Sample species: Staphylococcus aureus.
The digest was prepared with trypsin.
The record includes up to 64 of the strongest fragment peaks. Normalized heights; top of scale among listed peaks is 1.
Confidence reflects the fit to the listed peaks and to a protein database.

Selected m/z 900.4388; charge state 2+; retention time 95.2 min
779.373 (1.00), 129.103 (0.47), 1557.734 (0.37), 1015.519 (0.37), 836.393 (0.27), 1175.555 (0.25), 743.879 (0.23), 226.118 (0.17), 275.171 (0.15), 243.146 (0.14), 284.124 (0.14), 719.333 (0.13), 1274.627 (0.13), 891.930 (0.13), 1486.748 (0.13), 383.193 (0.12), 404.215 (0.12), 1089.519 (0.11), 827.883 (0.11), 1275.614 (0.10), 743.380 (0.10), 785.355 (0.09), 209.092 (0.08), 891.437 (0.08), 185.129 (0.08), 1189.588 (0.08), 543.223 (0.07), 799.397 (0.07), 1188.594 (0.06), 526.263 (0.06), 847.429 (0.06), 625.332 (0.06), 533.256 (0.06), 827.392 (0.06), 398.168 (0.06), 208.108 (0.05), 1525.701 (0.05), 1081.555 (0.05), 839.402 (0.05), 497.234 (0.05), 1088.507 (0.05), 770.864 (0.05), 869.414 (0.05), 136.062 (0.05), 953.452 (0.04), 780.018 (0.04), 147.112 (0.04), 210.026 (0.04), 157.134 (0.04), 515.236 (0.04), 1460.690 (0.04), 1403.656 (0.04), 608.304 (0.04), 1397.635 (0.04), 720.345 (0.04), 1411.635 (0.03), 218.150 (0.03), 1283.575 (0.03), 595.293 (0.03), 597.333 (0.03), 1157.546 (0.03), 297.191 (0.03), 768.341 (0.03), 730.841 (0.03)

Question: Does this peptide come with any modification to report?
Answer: Yes, the peptide bears carbamidomethylation on C7.

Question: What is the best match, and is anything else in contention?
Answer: KNPGEVC[+57.0215]PAKWEEGAK (99%)

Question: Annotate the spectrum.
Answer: {"779.373": "y14++", "129.103": "y1-H2O", "1557.734": "y14", "1015.519": "y9", "836.393": "y15++", "1175.555": "y10", "226.118": "b2-NH3", "275.171": "y3", "243.146": "b2", "284.124": "internal-PGE", "719.333": "y6", "1274.627": "y11", "891.930": "parent-NH3++", "383.193": "internal-PGEV", "404.215": "y4", "827.883": "y15-NH3++", "785.355": "b7", "891.437": "parent-H2O++", "543.223": "internal-PGEVC[+57.0215]", "526.263": "b5", "847.429": "y7", "625.332": "b6", "533.256": "y5", "827.392": "b15++", "398.168": "internal-NPGE", "1525.701": "b13", "1081.555": "b10", "770.864": "y14-NH3++", "953.452": "b9", "147.112": "y1", "515.236": "y5-H2O", "1460.690": "y13", "1403.656": "y12", "608.304": "b6-NH3", "218.150": "y2", "597.333": "a6", "1157.546": "y10-H2O", "297.191": "internal-PAK", "768.341": "b7-NH3", "730.841": "y13++"}

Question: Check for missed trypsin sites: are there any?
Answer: Uncut after K1 and K10; total 2.

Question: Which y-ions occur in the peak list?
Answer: y1, y2, y3, y4, y5, y6, y7, y9, y10, y11, y12, y13, y14 and y15.

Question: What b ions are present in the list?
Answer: b2, b5, b6, b7, b9, b10, b13 and b15.